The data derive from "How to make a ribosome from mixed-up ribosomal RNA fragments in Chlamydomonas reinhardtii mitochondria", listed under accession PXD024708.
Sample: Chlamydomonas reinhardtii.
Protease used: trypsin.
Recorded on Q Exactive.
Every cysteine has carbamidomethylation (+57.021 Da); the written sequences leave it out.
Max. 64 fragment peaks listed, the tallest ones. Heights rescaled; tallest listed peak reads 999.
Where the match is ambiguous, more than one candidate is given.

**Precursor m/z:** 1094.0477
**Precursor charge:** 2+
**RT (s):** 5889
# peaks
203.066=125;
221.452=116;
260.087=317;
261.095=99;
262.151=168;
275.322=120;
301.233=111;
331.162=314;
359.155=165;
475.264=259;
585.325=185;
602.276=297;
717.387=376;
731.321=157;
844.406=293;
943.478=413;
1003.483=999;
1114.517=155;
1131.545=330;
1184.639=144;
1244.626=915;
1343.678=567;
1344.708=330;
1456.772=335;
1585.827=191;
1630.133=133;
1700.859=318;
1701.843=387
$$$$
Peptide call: SDGVKDELVLQGNDLENVSR (high)
Modified residues: none
Precursor mass error: -0.3 ppm
Matched intensity: 82%
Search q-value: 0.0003
Organism: Chlamydomonas reinhardtii
Precursor neutral mass: 2186.081 Da
Fragment matches:
y9 1003.483
y11 1244.626
y12 1343.678
b9 943.478
y6 717.387
y13 1456.772
y10 1131.545
y15 1700.859
b3 260.087
a4 331.162
b6 602.276
b8 844.406
y4 475.264
y14 1585.827
y2 262.151
b4 359.155
b7 731.321
y10-17 1114.517
b11 1184.639
b2 203.066